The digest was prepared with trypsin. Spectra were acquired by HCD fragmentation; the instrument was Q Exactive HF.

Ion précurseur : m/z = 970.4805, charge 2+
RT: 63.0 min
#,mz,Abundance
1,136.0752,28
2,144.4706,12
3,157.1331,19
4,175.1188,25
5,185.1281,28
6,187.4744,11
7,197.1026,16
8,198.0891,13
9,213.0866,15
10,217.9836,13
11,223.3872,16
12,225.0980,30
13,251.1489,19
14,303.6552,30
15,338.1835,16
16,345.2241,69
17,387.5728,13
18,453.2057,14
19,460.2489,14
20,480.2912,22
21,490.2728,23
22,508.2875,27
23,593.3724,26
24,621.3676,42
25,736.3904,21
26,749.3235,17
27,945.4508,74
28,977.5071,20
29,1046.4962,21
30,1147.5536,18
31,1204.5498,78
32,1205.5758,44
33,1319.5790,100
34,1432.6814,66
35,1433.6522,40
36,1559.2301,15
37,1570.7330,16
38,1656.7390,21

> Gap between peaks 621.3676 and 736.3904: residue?
The separation is 115.0228, consistent with aspartate (D) at residue mass 115.0269.

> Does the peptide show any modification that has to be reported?
Yes - carbamidomethylation on C13.

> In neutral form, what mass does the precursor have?
It is 1938.946 Da, since (m/z − 1.00728) × 2 gives that value.

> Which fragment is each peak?
y1 +R (175.12); y3 +IG (345.22); y4 +D (460.25); y6 +C[+57.0215]E (749.32); y8 +PV (945.45); y9 +T (1046.50); y10 +T (1147.55); y11 +G (1204.55); y12 +D (1319.58); y13 +L (1432.68); y15 +SH (1656.74); b2 +AL (185.13); b5 +VSH (508.29); b6 +L (621.37); b7 +D (736.39); b5-H2O (490.27); b10-H2O (977.51); a2 (157.13); a5 (480.29); a6 (593.37); internal SH-CO (197.10); internal SH (225.10); internal HL (251.15); internal SHL (338.18); internal SHLD (453.21)

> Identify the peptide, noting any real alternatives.
- ALVSHLDGTTPVC[+57.0215]EDIGR: 99%

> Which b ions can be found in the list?
b2, b5, b6 and b7.

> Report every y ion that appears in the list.
y1, y3, y4, y6, y8, y9, y10, y11, y12, y13 and y15.

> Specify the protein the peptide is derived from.
Cytochrome b-c1 complex subunit 1, mitochondrial (UQCRC1, P31930, Homo sapiens), residues 398 to 415.

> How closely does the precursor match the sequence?
Theoretical m/z 970.4807; mass error -0.2 ppm.